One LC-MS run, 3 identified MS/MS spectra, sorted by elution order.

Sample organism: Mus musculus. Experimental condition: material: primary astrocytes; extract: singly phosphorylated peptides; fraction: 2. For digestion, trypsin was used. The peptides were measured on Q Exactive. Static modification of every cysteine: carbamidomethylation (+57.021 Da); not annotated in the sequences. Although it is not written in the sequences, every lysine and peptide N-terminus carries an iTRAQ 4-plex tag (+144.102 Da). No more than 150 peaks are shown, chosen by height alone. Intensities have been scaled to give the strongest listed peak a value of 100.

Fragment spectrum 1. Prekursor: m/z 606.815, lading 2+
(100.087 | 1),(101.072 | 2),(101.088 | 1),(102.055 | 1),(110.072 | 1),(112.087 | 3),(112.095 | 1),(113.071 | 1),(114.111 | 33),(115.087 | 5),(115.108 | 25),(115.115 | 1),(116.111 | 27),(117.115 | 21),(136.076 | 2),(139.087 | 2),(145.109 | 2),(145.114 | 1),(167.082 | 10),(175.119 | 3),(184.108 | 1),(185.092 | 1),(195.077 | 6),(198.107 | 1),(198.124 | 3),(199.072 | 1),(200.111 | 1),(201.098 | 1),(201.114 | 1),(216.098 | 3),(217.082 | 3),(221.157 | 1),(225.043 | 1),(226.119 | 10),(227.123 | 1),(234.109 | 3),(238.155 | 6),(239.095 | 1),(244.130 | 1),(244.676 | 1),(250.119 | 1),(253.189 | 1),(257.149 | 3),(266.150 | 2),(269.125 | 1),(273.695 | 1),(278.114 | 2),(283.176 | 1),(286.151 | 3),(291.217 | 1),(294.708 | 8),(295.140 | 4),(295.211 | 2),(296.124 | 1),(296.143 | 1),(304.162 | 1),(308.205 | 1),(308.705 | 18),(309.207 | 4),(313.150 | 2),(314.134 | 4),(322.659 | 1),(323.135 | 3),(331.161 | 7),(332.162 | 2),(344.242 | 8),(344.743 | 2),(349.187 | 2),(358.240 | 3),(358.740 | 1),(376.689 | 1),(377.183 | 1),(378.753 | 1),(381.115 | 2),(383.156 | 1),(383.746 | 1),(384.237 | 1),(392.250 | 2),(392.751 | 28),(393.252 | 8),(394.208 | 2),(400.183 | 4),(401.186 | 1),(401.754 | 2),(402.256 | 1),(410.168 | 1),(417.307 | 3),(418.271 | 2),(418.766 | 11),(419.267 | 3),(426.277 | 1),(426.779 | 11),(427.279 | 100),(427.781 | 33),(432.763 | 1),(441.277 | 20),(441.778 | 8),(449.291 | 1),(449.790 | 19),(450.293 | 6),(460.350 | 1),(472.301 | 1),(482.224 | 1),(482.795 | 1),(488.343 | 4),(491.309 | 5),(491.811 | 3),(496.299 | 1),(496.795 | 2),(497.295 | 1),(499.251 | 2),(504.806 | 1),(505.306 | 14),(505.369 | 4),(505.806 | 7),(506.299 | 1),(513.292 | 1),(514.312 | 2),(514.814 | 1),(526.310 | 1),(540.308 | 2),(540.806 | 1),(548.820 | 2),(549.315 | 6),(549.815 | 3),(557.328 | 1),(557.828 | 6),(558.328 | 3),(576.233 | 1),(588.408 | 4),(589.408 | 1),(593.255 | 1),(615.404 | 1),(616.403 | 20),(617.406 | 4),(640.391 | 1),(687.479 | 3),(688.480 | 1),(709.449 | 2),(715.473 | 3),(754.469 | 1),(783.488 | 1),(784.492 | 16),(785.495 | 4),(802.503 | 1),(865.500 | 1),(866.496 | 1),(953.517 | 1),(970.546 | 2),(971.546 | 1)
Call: KAQVS(+79.97)PQS (almost certain)
Elemental formula: C43[13C]6H86N13[15N]2O18P | Share of listed intensity explained: 43% | Protein match: Serine/arginine repetitive matrix protein 1 (Srrm1, Q52KI8)
Annotation: [(101.07, "imm(Q)"), (114.11, "reporter ion"), (115.11, "reporter ion"), (115.12, "reporter ion"), (116.11, "reporter ion"), (117.12, "reporter ion"), (145.11, "intact tag"), (216.10, "y2-H2O"), (217.08, "y2-NH3"), (234.11, "y2"), (313.15, "y3-H2O"), (314.13, "y3-NH3"), (331.16, "y3"), (332.16, "y3 iso1"), (358.24, "b4^2"), (358.74, "b4^2 iso1"), (392.75, "b5-H3PO4^2"), (393.25, "b5-H3PO4^2 iso1"), (400.18, "y4-H3PO4"), (401.19, "y4-H3PO4 iso1"), (417.31, "b1"), (441.28, "b6-H3PO4^2"), (441.78, "b6-H3PO4^2 iso1"), (460.35, "a2"), (488.34, "b2"), (499.25, "y5-H3PO4"), (505.31, "b7-H3PO4^2"), (505.81, "b7-H3PO4^2 iso1"), (557.83, "p-H3PO4^2"), (558.33, "p-H3PO4^2 iso1"), (588.41, "a3"), (589.41, "a3 iso1"), (616.40, "b3"), (617.41, "b3 iso1"), (687.48, "a4"), (688.48, "a4 iso1"), (715.47, "b4"), (784.49, "b5-H3PO4"), (785.50, "b5-H3PO4 iso1")]

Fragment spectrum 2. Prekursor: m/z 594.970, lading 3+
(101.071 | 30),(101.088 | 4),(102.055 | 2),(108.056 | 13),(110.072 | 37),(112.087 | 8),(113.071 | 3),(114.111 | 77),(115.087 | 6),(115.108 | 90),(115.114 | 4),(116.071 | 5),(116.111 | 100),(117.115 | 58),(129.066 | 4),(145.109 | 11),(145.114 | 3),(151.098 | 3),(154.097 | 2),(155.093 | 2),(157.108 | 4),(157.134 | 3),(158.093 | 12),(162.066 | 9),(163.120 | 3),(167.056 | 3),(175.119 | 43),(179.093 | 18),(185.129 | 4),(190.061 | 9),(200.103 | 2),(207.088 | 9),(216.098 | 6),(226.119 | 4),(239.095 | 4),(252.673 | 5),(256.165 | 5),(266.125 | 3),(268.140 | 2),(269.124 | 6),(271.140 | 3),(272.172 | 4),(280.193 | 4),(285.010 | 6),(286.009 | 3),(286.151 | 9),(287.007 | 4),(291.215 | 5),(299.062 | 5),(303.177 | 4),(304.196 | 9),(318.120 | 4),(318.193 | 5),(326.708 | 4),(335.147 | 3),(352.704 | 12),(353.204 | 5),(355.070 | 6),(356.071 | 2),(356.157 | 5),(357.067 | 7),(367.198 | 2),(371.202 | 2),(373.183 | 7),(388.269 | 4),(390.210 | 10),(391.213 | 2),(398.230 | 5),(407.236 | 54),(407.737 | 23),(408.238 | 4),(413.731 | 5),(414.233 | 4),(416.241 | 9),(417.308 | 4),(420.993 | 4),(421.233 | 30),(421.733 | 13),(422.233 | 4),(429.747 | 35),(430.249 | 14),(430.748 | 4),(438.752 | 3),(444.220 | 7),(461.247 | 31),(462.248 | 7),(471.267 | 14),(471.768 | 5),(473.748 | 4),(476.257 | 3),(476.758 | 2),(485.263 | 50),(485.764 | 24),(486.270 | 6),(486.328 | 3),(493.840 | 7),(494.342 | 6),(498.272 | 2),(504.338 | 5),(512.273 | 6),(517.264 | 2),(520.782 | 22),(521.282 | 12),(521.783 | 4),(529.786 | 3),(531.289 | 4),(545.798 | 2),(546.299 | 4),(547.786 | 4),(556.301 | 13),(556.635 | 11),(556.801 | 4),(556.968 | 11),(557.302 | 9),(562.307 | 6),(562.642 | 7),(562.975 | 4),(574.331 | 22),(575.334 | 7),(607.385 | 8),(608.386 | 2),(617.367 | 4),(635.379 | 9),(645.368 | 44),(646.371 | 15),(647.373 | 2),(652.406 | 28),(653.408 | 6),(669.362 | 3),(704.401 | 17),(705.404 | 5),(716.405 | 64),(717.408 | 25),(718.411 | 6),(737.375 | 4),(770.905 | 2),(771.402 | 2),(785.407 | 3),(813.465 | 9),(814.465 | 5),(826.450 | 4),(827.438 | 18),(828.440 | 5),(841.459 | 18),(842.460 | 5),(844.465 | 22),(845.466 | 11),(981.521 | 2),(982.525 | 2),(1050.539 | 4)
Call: KSMS(+79.97)HQAAIASQR (almost certain)
Elemental formula: C65[13C]6H124N23[15N]2O24PS | Share of listed intensity explained: 69% | Protein match: Vacuolar protein sorting-associated protein 26B (Vps26b, Q8C0E2)
Annotation: [(101.07, "imm(Q)"), (110.07, "imm(H)"), (112.09, "imm(R-NH3)"), (114.11, "reporter ion"), (115.11, "reporter ion"), (115.11, "reporter ion"), (116.11, "reporter ion"), (117.12, "reporter ion"), (145.11, "intact tag"), (157.11, "y1-H2O"), (157.13, "int. AI-CO"), (158.09, "y1-NH3"), (175.12, "y1"), (185.13, "int. AI"), (200.10, "int. QA"), (216.10, "int. SQ"), (252.67, "b2^2"), (256.17, "int. AAI"), (266.13, "int. HQ"), (271.14, "int. QAA"), (286.15, "y2-NH3"), (303.18, "y2"), (318.19, "b3^2"), (352.70, "b4-H3PO4^2"), (353.20, "b4-H3PO4^2 iso1"), (373.18, "y3-NH3"), (390.21, "y3"), (391.21, "y3 iso1"), (413.73, "y8-H2O^2"), (414.23, "y8-H2O^2 iso1"), (417.31, "b1"), (421.23, "b5-H3PO4^2"), (421.73, "b5-H3PO4^2 iso1"), (422.23, "b5-H3PO4^2 iso2"), (444.22, "y4-NH3"), (461.25, "y4"), (462.25, "y4 iso1"), (485.26, "b6-H3PO4^2"), (485.76, "b6-H3PO4^2 iso1"), (486.27, "b6-H3PO4^2 iso2"), (486.33, "b2-H2O"), (504.34, "b2"), (520.78, "b7-H3PO4^2"), (521.28, "b7-H3PO4^2 iso1"), (521.78, "b7-H3PO4^2 iso2"), (556.30, "b8-H3PO4^2"), (556.80, "b8-H3PO4^2 iso1"), (562.31, "p-H3PO4^3"), (562.64, "p-H3PO4^3 iso1"), (562.98, "p-H3PO4^3 iso2"), (574.33, "y5"), (575.33, "y5 iso1"), (607.39, "a3"), (608.39, "a3 iso1"), (617.37, "b3-H2O"), (635.38, "b3"), (645.37, "y6"), (646.37, "y6 iso1"), (647.37, "y6 iso2"), (704.40, "b4-H3PO4"), (705.40, "b4-H3PO4 iso1"), (716.41, "y7"), (717.41, "y7 iso1"), (718.41, "y7 iso2"), (826.45, "y8-H2O"), (827.44, "y8-NH3"), (828.44, "y8-NH3 iso1"), (841.46, "b5-H3PO4"), (842.46, "b5-H3PO4 iso1"), (844.47, "y8"), (845.47, "y8 iso1"), (981.52, "y9"), (982.53, "y9 iso1"), (1050.54, "y10-H3PO4")]

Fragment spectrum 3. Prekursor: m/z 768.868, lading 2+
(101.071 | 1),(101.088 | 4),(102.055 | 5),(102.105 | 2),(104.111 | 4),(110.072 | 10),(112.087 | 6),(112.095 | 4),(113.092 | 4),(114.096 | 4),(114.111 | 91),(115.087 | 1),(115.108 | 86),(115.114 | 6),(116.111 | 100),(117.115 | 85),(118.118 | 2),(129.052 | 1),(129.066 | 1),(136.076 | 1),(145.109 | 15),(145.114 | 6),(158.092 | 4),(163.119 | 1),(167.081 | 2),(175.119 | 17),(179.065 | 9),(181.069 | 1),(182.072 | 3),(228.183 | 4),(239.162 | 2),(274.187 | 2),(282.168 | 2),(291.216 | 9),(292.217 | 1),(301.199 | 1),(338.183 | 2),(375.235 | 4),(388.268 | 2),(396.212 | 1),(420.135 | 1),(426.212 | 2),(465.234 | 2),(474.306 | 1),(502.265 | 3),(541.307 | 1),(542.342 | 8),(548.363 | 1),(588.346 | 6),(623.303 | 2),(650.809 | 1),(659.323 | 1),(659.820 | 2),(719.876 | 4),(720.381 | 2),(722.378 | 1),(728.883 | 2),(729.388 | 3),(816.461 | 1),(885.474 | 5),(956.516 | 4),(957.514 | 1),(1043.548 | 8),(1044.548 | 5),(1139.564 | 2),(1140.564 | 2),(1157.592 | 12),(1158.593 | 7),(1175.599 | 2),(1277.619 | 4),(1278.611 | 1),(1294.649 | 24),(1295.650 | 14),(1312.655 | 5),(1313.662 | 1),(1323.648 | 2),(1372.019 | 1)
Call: HNSAS(+79.97)VENVSLR (almost certain)
Elemental formula: C57[13C]3H102N20[15N]O24P | Share of listed intensity explained: 76% | Protein match: Insulin receptor substrate 2 (Irs2, P81122)
Annotation: [(102.06, "imm(E)"), (110.07, "imm(H)"), (112.09, "imm(R-NH3)"), (114.11, "reporter ion"), (115.11, "reporter ion"), (115.11, "reporter ion"), (116.11, "reporter ion"), (117.12, "reporter ion"), (118.12, "reporter ion iso1"), (145.11, "intact tag"), (158.09, "y1-NH3"), (175.12, "y1"), (282.17, "b1"), (375.24, "y3"), (396.21, "b2"), (426.21, "b7-H3PO4^2"), (465.23, "b3-H2O"), (474.31, "y4"), (588.35, "y5"), (623.30, "b5-H3PO4"), (719.88, "p-H3PO4^2"), (720.38, "p-H3PO4^2 iso1"), (722.38, "b6-H3PO4"), (816.46, "y7"), (885.47, "y8-H3PO4"), (956.52, "y9-H3PO4"), (957.51, "y9-H3PO4 iso1"), (1043.55, "y10-H3PO4"), (1044.55, "y10-H3PO4 iso1"), (1157.59, "y11-H3PO4"), (1158.59, "y11-H3PO4 iso1")]